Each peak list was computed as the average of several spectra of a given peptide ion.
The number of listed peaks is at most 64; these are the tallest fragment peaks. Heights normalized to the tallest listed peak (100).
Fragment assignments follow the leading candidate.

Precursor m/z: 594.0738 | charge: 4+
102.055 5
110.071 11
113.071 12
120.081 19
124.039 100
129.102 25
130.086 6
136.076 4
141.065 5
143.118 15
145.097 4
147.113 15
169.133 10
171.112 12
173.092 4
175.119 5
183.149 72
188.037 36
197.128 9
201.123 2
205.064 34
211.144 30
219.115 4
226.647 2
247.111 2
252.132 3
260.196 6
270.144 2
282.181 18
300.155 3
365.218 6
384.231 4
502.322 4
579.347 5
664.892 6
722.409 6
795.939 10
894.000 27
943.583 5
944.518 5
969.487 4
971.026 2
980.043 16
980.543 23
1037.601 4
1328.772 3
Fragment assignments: y1 147.11, y2 260.20, y4 502.32, y8 943.58, y12 1328.77, y12++ 664.89, y13++ 722.41, y14++ 795.94, y16++ 894.00, y17++ 944.52, y18++ 980.04, b2 205.06, y1-H2O 129.10, y1-NH3 130.09, y18-H2O++ 971.03, b2-CH4SO 141.07, internal-ATP-H2O 252.13, internal-ATP 270.14, internal-PIA 282.18, internal-PIATPV 579.35, imm. E 102.06, imm. F 120.08, y18++ iso1 980.54
First choice: GM(+15.99)PIATPVFDGAKEAEIKELLK (99%)
Chemical formula: C107H177N25O33S | Calculated monoisotopic mass: 2372.2661 Da | Matched intensity: 42% | From protein: DNA-directed RNA polymerase subunit beta (rpoB, P0A8V2) | Residues: 1179-1200

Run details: The specimen is from Escherichia coli. Ion dissociation was performed by HCD.